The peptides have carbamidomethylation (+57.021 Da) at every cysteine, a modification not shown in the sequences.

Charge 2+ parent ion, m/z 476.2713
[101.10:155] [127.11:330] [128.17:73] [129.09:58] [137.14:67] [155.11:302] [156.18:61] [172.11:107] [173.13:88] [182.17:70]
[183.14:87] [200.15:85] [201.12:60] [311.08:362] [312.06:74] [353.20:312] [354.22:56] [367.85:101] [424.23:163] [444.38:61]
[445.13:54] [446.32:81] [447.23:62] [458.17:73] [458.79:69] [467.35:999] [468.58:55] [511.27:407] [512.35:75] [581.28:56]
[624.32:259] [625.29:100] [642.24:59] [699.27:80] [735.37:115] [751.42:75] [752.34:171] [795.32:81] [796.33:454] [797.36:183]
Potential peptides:
  QAQLSAPTK[Label:13C(6)15N(2)] 99%
Mods: a heavy SILAC label on K9 | Monoisotopic mass: 950.5276 Da | Share of listed intensity explained: 66% | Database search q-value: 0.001 | Order taken from the database: Q1-A2, P7-T8
Labelled peaks:
155.11,y1
353.20,y3
424.23,y4
511.27,y5
624.32,y6
752.34,y7
200.15,b2
137.14,y1-H2O
735.37,y7-NH3
367.85,y7-H2O^2+
182.17,b2-H2O
183.14,b2-NH3
311.08,b3-NH3
581.28,b6-H2O
101.10,a1
172.11,a2
467.35,precursor-H2O^2+
354.22,y3 isotope
512.35,y5 isotope
625.29,y6 isotope

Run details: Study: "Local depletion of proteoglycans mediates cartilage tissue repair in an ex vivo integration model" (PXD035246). Organism: Sus scrofa domesticus. Porcine articular cartilage explants were injured (cut) or left uninjured and cultured to study how damaged cartilage surfaces integrate. Newly synthesized proteins were labelled by pulsed SILAC (heavy arginine and lysine for 7 days after a light pre-culture) and the integration tissue was analysed by proteomics. Sample details: material: articular cartilage explant; medium: SILAC DMEM with 10% dialyzed FBS, heavy arginine and lysine. The peptides come from proteins digested with trypsin. The fragmentation method was HCD, and the measurements were made on Orbitrap Fusion Lumos. Fragment masses are of low resolution, good to about 0.5 m/z.